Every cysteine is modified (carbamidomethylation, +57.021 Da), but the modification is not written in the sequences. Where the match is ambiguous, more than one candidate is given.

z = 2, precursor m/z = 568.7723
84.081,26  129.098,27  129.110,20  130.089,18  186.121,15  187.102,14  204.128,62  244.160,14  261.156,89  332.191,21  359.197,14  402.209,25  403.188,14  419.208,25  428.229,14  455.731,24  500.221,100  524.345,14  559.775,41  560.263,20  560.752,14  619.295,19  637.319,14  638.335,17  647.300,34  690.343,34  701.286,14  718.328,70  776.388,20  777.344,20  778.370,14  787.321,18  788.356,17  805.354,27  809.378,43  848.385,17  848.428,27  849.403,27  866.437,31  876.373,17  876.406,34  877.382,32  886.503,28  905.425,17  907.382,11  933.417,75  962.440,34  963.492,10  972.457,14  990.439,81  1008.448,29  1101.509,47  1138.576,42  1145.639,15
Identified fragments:
  500.221 b6
  261.156 y3
  990.439 b12
  933.417 b11
  718.328 b8
  809.378 y9
  559.775 precursor-H2O++
  647.300 b7
  876.406 b10
  962.440 a12
  805.354 b9
  84.081 immonium K-NH3
  332.191 y4
  560.263 precursor-NH3++
  619.295 a7
  130.089 y1-NH3
  905.425 a11
  637.319 y7
  403.188 b9++
Candidate: GGGRGDFASAGGK
Posterior probability: 0.99
Modified residues: none | Formula: C46H73N17O17 | Explained intensity: 50% | Bond coverage: 8 of 12 | Protein: Alanine--tRNA ligase (alaS, P56452) | Protein positions: 813-825 | Species: Helicobacter pylori | Measured neutral mass: 1135.530 Da | Order not fixed by the main ion series: G1-R4, G5-D6

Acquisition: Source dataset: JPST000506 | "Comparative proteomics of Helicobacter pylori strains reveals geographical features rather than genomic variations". Proteolysis was carried out with trypsin.